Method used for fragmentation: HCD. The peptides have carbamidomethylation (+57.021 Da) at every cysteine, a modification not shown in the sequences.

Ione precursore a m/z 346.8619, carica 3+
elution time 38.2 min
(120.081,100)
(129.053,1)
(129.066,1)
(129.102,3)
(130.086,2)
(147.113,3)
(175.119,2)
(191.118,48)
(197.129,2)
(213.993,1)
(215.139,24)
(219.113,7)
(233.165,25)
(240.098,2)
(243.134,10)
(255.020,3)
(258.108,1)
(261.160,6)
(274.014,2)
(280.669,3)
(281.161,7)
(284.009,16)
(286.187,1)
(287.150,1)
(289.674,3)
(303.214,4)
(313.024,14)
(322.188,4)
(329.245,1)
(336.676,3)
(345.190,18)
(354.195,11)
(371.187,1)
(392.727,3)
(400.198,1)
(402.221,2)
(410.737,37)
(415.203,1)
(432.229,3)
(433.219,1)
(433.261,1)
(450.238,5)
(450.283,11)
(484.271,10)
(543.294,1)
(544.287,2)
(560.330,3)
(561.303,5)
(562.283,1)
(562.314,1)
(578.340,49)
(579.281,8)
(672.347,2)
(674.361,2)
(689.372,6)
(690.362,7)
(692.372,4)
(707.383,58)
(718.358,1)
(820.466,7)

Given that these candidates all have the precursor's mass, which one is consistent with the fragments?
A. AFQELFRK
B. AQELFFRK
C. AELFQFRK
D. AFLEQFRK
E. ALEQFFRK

(D)
In terms of matched b and y ions, the counts are 7 for A, 4 for B, 6 for C, 11 for D and 4 for E.

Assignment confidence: 99%
Ion assignments:
  120.081 imm F
  707.383 y5
  578.340 y4
  191.118 a2
  410.737 y6(2+)
  233.165 internal-FL-CO
  215.139 internal-LE-CO
  345.190 y5-H2O(2+)
  354.195 y5(2+)
  450.283 y3
  484.271 y7(2+)
  243.134 internal-LE
  820.466 y6
  281.161 y4-NH3(2+)
  219.113 b2
  690.362 y5-NH3
  261.160 internal-FL
  689.372 y5-H2O
  303.214 y2
  147.113 y1
  289.674 y4(2+)
  129.102 y1-H2O
  560.330 y4-H2O
  130.086 y1-NH3
  240.098 internal-EQ-H2O
  402.221 y6-NH3(2+)
  286.187 y2-NH3
  718.358 b6-H2O
  258.108 internal-EQ